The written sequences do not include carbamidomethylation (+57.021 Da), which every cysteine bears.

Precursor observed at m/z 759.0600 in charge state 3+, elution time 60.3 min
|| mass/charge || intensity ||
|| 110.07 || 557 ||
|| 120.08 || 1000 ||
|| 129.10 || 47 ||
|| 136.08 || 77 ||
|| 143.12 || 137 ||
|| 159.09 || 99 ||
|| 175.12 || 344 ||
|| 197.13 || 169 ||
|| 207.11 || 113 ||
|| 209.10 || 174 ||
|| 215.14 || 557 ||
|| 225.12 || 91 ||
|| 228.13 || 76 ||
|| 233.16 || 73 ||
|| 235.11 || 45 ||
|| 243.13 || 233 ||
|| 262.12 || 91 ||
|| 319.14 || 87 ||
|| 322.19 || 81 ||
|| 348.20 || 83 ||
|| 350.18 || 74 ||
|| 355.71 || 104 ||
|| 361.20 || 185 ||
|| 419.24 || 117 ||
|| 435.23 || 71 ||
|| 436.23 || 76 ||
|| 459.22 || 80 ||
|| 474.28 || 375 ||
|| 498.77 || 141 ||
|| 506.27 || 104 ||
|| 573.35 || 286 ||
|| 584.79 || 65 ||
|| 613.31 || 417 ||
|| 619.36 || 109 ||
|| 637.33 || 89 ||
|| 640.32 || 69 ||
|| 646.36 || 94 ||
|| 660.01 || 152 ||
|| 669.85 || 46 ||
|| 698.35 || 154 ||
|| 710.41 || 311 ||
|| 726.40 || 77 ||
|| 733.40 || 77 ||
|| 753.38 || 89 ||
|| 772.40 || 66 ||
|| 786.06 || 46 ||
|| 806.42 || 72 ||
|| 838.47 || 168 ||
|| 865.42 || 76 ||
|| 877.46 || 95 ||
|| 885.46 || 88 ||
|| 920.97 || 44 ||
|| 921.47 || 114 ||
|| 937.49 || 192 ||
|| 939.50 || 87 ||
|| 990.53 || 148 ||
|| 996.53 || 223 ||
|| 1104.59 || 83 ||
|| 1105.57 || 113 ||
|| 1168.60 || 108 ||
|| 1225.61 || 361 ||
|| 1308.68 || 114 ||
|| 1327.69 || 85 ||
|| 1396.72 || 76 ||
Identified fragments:
175.12 → y1
361.20 → y2
474.28 → y3
573.35 → y4
710.41 → y5
355.71 → y5^2+
838.47 → y6
939.50 → y7
996.53 → y8
498.77 → y8^2+
1168.60 → y10
584.79 → y10^2+
1225.61 → y11
613.31 → y11^2+
669.85 → y12^2+
698.35 → y13^2+
885.46 → y16^2+
920.97 → y17^2+
660.01 → y18^3+
435.23 → b4
506.27 → b5
619.36 → b6
733.40 → b7
937.49 → b9
640.32 → b13^2+
753.38 → prec-NH3^3+
209.10 → internal HA
228.13 → internal LN
262.12 → internal NF
319.14 → internal NFG
322.19 → internal LHA
348.20 → internal PLH
419.24 → internal PLHA
436.23 → internal HALN
646.36 → internal PLHALN
110.07 → Imm-H
120.08 → Imm-F
159.09 → Imm-W
Best candidate: SPLHALNFGIGGDGTQHVLWR
ID confidence: 99%
Molecular formula: C103H155N31O28
Cleavages seen: 17 of 20
Protein match: Platelet-activating factor acetylhydrolase IB subunit alpha1 (PAFAH1B3, Q15102)
Location: 63-83
Organism: Homo sapiens

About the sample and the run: The sample comes from Homo sapiens. MS2 fragmentation method: HCD.